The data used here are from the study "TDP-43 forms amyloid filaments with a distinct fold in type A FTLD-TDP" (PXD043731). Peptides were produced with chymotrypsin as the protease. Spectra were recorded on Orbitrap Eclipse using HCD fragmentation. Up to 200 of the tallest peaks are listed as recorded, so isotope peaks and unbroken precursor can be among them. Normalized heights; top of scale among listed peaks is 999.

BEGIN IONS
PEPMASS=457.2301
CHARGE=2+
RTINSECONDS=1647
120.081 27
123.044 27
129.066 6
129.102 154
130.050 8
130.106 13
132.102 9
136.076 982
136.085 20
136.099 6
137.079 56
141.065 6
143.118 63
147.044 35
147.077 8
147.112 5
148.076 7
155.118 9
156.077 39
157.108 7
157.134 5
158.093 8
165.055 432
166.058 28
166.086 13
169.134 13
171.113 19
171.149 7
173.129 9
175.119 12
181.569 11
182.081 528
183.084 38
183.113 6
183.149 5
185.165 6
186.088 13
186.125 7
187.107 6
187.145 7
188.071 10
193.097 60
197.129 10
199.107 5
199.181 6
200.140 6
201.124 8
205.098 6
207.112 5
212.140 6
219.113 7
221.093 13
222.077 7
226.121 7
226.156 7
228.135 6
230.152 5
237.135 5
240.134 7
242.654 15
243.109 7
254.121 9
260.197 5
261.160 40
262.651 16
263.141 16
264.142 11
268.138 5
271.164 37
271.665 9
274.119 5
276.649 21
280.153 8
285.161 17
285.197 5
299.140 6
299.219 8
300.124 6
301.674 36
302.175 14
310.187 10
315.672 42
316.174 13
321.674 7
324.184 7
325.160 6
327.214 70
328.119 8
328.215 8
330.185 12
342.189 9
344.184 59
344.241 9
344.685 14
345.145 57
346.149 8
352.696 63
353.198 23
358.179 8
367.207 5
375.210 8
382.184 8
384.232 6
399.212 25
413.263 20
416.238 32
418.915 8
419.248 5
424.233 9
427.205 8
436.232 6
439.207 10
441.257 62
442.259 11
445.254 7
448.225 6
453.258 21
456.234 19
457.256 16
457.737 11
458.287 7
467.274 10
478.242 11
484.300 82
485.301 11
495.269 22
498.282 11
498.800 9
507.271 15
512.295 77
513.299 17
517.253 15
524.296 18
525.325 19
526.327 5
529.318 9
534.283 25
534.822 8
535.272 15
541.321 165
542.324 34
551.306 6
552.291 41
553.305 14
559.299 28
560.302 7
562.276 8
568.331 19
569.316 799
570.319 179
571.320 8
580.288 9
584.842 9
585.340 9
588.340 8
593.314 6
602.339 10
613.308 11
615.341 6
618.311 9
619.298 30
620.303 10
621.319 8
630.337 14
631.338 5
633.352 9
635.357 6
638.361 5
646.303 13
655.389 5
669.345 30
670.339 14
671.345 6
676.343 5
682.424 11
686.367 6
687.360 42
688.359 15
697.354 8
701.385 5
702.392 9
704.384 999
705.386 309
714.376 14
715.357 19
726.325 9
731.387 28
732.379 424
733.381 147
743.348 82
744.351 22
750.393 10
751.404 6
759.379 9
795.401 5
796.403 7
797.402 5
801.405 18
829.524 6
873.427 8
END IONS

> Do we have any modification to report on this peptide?
None to report.

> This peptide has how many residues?
8 residues long.

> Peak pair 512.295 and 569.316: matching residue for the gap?
Difference 57.021, in line with glycine (G) (residue mass 57.021).

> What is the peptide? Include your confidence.
GIRNAGYY
P(correct): 99%

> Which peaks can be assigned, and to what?
a(7)	704.38
imm(Y)	136.08
b(6)	569.32
y(1)	182.08
b(7)	732.38
a(7) M+1	705.39
b(6) M+1	570.32
a(6)	541.32
b(7) M+1	733.38
a(5)	484.30
y(6)	743.35
b(5)	512.30
b(3)	327.21
a(2)	143.12
b(4)	441.26
int. GY-CO	193.10
y(2)	345.15
imm(Y) M+1	137.08
b(6)-NH3	552.29
y(1) M+1	183.08
a(6) M+1	542.32
int. RNAG	399.21
y(6) M+1	744.35
b(5)-NH3	495.27
b(6)-NH3(2+)	276.65
a(4)	413.26
b(7)-NH3	715.36
b(2)	171.11
b(6)(2+)	285.16
b(5) M+1	513.30
int. NA	186.09
int. GY	221.09
a(5) M+1	485.30
b(4) M+1	442.26
b(3)-NH3	310.19
b(4)-NH3	424.23
int. RNA	342.19
y(6)-NH3	726.33
b(3) M+1	328.22
y(2) M+1	346.15
b(6) M+2	571.32
int. NA-CO	158.09
b(7)-NH3(2+)	358.18
a(3)	299.22
int. NAG	243.11
int. AG	129.07
b(6)-H2O	551.31
p-H2O(2+)	448.23

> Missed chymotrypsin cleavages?
Yes; the enzyme missed 1, after Y7.

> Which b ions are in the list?
b2, b3, b4, b5, b6 and b7.